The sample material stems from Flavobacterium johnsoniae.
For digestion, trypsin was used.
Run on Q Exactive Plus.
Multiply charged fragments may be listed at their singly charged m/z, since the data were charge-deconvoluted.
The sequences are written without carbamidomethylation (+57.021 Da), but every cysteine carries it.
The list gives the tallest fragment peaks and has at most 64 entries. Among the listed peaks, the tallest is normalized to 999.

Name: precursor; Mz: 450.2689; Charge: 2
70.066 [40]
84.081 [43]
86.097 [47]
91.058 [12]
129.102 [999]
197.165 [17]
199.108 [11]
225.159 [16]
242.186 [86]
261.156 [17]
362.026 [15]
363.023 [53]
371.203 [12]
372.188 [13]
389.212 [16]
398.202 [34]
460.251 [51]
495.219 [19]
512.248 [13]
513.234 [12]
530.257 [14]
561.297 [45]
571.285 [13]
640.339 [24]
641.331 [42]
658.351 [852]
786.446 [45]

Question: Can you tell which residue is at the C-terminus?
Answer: K (lysine).

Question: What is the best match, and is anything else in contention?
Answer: LKPTAQNK [0.99]

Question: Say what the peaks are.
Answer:
70.066: imm(P)
84.081: imm(K-NH3)
86.097: imm(L/I)
129.102: y1-H2O
199.108: PT internal
225.159: b2-NH3
242.186: b2
261.156: y2
371.203: y3-H2O
372.188: y3-NH3
389.212: y3
398.202: PTAQ internal
460.251: y4
512.248: PTAQN internal
561.297: y5
640.339: y6-H2O
658.351: y6
786.446: y7

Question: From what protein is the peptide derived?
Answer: Ankyrin (Fjoh_4067, A5FCJ6), residues 251 to 258.

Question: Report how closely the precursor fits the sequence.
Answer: Taking 450.2691 as the calculated m/z, the error equals -0.4 ppm.

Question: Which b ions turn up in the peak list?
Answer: b2.

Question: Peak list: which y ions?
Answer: y2, y3, y4, y5, y6 and y7.